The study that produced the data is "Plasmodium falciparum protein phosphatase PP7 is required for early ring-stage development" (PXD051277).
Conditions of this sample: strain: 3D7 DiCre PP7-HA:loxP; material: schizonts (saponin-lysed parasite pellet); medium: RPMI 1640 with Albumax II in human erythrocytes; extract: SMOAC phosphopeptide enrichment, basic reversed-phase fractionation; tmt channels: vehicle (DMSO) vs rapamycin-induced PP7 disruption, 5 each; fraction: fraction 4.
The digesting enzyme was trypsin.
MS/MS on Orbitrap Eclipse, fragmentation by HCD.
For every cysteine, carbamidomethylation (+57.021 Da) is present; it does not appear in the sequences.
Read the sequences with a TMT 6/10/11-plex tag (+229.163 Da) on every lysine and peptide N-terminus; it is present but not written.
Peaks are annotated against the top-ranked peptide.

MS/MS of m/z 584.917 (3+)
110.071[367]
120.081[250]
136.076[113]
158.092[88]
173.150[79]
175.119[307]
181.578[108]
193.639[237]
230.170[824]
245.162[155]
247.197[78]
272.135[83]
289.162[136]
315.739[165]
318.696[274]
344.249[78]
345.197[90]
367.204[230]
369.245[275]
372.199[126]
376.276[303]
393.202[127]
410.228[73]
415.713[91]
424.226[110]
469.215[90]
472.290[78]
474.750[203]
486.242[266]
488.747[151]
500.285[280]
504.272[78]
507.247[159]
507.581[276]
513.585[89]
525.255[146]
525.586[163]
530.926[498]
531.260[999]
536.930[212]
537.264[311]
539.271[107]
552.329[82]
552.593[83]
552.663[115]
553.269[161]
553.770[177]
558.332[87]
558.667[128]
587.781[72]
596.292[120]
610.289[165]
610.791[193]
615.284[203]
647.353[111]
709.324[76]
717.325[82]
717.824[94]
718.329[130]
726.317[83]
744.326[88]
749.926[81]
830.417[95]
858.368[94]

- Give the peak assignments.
  120.081 = immonium F, 158.092 = y1-NH3, 175.119 = y1, 193.639 = b1++, 230.170 = cleaved tag, 272.135 = y2-NH3, 289.162 = y2, 367.204 = b4-H3PO4++, 372.199 = y3-CH4SO, 424.226 = b5-H3PO4++, 486.242 = y4-CH4SO, 488.747 = b6-H3PO4++, 500.285 = b2-NH3, 553.269 = b7-H3PO4++, 553.770 = b7-H3PO4++ iso1, 610.289 = b8-H3PO4++, 610.791 = b8-H3PO4++ iso1, 615.284 = y5-CH4SO, 647.353 = b3-NH3, 744.326 = y6-CH4SO, 858.368 = y7-CH4SO

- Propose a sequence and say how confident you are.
  RMFS(ph)NEENM(ox)NR (99%)

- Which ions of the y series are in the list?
  y1 and y2.

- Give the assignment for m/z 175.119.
  Identity of m/z 175.119: y1 - the last residue (R), charge 1+.

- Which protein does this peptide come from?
  WD repeat-containing protein, putative (PF3D7_1228800, Q8I5D0), residues 1774 to 1784.